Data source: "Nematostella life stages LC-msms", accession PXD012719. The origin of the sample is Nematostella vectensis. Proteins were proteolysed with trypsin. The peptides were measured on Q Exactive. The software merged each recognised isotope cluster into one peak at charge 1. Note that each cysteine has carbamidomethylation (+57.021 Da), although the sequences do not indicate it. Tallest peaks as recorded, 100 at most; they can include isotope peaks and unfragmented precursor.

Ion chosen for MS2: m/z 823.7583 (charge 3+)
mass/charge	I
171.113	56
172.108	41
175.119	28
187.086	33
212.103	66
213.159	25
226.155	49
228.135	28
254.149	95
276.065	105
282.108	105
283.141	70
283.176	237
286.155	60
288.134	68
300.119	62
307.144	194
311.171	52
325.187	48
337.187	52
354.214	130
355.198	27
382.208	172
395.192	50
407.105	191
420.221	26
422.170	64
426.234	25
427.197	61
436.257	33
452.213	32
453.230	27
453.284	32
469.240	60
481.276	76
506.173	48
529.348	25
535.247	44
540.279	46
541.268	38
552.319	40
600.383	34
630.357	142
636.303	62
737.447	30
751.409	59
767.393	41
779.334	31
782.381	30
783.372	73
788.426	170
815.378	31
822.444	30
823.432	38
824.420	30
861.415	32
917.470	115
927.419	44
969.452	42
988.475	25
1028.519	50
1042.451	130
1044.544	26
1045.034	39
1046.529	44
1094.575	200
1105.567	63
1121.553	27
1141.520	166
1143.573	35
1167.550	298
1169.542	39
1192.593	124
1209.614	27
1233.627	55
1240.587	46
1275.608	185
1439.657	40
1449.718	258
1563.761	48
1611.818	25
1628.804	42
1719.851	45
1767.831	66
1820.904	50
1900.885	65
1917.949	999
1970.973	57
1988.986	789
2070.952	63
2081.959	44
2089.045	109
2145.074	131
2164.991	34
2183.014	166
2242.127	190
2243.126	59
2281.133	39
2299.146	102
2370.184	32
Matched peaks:
- y2+ +CK, 307.14
- y3+ +D, 422.17
- y4+ +I, 535.25
- y5+ +T, 636.30
- y6+ +F, 783.37
- y7+ +W, 969.45
- y9+ +PT, 1167.55
- y12+ +PGK, 1449.72
- y13+ +N, 1563.76
- y13++, 782.38
- y15+ +GV, 1719.85
- y16+ +T, 1820.90
- y17+ +P, 1917.95
- y18+ +A, 1988.99
- y19++ +V, 1044.54
- y20+ +G, 2145.07
- y21+ +P, 2242.13
- y22+ +G, 2299.15
- y23+ +A, 2370.18
- b2+ +VA, 171.11
- b3+ +G, 228.14
- b4+ +P, 325.19
- b5+ +G, 382.21
- b6+ +V, 481.28
- b7+ +A, 552.32
- y18-H2O+, 1970.97
- y22-H2O+, 2281.13
- a5+, 354.21
- a6+, 453.28
- int(NP), 212.10
- int(KP), 226.16
- int(PGV), 254.15
- int(DC), 276.07
- int(AGPG), 283.14
- int(PGK), 283.18
- int(TW), 288.13
- int(VNP), 311.17
- int(PTGV), 355.20
- int(PTGVN), 469.24
- y21+ 13C, 2243.13
ID: VAGPGVAPTGVNPGKPTWFTIDCK - firm, 99%
Formula: C112H173N29O32S; Monoisotopic mass: 2468.2522 Da; Precursor mass error: +0.3 ppm; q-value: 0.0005; From protein: Calponin-homology (CH) domain-containing protein (NEMVEDRAFT_v1g239614, A7RNL3); Precursor neutral mass: 2468.253 Da; Residues whose order the peaks leave open: G10-V11, P13-K15, P16-T17, C23-K24